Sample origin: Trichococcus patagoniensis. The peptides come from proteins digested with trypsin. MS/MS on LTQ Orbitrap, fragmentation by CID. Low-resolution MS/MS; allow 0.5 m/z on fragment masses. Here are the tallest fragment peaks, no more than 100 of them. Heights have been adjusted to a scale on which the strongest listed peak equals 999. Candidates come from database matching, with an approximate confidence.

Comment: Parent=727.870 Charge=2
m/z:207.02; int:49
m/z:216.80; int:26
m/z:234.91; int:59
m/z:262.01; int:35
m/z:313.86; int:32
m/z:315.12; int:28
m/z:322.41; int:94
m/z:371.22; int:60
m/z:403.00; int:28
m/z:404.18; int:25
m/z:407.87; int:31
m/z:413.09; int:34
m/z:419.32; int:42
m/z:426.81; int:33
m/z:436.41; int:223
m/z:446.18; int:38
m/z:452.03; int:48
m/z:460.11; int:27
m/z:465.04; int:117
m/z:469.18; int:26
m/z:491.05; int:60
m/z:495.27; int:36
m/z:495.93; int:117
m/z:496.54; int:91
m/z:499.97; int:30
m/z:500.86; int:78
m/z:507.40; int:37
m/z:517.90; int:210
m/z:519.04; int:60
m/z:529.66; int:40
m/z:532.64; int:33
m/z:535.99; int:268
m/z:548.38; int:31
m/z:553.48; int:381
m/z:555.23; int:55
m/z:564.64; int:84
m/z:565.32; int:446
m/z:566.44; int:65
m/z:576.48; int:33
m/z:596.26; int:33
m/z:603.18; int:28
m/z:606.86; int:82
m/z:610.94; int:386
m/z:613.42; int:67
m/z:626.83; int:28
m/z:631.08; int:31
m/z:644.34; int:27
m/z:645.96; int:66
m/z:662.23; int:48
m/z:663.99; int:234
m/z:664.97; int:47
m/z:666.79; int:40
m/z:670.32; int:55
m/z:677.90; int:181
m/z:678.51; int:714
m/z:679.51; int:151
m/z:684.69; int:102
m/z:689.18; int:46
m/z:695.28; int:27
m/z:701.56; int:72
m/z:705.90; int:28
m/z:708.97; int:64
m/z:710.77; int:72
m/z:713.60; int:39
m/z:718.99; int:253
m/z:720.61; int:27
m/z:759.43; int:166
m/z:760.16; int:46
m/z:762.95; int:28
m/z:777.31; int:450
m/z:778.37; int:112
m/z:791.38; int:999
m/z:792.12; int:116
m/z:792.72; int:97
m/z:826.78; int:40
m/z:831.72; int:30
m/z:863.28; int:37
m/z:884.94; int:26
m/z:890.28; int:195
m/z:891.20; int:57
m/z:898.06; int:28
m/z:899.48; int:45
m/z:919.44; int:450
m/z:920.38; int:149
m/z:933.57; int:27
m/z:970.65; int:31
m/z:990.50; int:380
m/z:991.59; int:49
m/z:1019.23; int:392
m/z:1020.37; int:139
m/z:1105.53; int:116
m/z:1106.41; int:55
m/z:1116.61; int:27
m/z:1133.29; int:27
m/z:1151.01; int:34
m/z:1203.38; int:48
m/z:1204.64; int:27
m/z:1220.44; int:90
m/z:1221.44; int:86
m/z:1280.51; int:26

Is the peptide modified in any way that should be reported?
No, none to report.

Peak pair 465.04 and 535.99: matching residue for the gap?
The peaks are 70.95 apart, matching alanine (A) with residue mass 71.04.

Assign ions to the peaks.
y4 (565.32) | y5 +L (678.51) | y6 +L (791.38) | y7 +K (919.44) | y8 +A (990.50) | y8(2+) (495.93) | y9 +D (1105.53) | y9(2+) (553.48) | y10 +D (1220.44) | y10(2+) (610.94) | y11(2+) +F (684.69) | b2 +SF (234.91) | b4 +DD (465.04) | b5 +A (535.99) | b6 +K (663.99) | b7 +L (777.31) | b8 +L (890.28) | b9 +E (1019.23) | b11 +NF (1280.51) | b7-18 (759.43) | a2 (207.02) | p-18(2+) (718.99) | y4 M+1 (566.44) | b6 M+1 (664.97) | y5 M+1 (679.51) | b7 M+1 (778.37) | b8 M+1 (891.20) | y7 M+1 (920.38) | y8 M+1 (991.59) | b9 M+1 (1020.37) | y9 M+1 (1106.41) | y10 M+1 (1221.44)

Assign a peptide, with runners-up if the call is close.
* SFDDAKLLENFR [99%]